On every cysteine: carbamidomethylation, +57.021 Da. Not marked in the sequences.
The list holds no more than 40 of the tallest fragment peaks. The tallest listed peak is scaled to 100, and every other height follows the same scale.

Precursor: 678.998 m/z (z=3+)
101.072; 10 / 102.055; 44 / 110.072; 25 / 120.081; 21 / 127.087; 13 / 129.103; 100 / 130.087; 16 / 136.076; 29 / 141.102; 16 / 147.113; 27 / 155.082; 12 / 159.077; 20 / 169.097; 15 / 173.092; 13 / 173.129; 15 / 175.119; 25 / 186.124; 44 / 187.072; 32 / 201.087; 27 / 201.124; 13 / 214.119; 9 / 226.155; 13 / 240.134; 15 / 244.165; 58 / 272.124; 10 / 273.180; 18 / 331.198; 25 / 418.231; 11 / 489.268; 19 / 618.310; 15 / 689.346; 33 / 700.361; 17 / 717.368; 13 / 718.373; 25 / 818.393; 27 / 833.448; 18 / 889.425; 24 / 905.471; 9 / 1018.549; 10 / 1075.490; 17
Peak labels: 102.055 immonium E, 129.103 y(1)-H2O, 130.087 y(1)-NH3, 147.113 y(1), 226.155 y(2)-H2O, 244.165 y(2), 272.124 int(AEA), 331.198 y(3), 418.231 y(4), 489.268 y(5), 618.310 y(6), 689.346 y(7), 700.361 b(8)-H2O, 718.373 b(8), 818.393 y(8), 889.425 y(9), 1075.490 y(11)
Likeliest peptide: SSKASLGSLEGEAEAEASSPK [almost certain, 99%]
Modified residues: none | Calculated monoisotopic mass: 2033.9753 Da | Matched intensity: 53% | Backbone bonds with an ion: 11 of 20 | Protein: Neuroblast differentiation-associated protein AHNAK (AHNAK, Q09666) | Protein positions: 5745-5765

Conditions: The sample is from Homo sapiens. Sample conditions: material: peripheral blood mononuclear cells; treatment: inflammatory stimulation plus dexamethasone; extract: nuclear proteins; method: Q Exactive LC-MS/MS. The protease here was trypsin. Tandem mass spectra were obtained by HCD.